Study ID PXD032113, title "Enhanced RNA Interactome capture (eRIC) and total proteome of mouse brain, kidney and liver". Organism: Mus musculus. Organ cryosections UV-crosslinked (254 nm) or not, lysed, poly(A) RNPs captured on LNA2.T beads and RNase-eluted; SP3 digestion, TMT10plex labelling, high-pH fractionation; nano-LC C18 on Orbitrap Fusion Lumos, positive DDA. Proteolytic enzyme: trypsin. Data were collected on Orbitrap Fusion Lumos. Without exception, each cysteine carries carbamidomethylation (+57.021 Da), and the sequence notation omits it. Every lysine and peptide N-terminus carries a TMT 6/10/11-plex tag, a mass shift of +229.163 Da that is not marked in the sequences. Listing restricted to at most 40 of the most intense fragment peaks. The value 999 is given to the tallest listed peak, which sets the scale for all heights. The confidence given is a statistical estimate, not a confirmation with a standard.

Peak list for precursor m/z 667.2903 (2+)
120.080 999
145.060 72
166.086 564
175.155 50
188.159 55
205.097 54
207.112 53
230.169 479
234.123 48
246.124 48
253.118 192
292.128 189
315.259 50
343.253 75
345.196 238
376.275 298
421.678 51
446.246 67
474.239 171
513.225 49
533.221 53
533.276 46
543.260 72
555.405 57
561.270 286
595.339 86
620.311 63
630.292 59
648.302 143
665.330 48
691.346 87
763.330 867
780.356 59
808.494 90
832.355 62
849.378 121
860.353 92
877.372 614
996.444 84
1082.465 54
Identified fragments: 166.086 -> y1, 253.118 -> y2, 345.196 -> b1, 474.239 -> b2, 561.270 -> b3, 648.302 -> b4, 763.330 -> b5, 877.372 -> b6, 292.128 -> y3-H2O, 543.260 -> b3-H2O, 630.292 -> b4-H2O, 446.246 -> a2, 533.276 -> a3, 620.311 -> a4, 849.378 -> a6, 145.060 -> internal GS, 205.097 -> internal FG, 120.080 -> immonium F, 230.169 -> whole tag
Putative peptide: DESSDNFGSF 99%
Mods: only the fixed ones | Theoretical neutral mass: 1332.5673 Da | Precursor error: -0.9 ppm | Share of listed intensity explained: 77% | Protein's organism: Mus musculus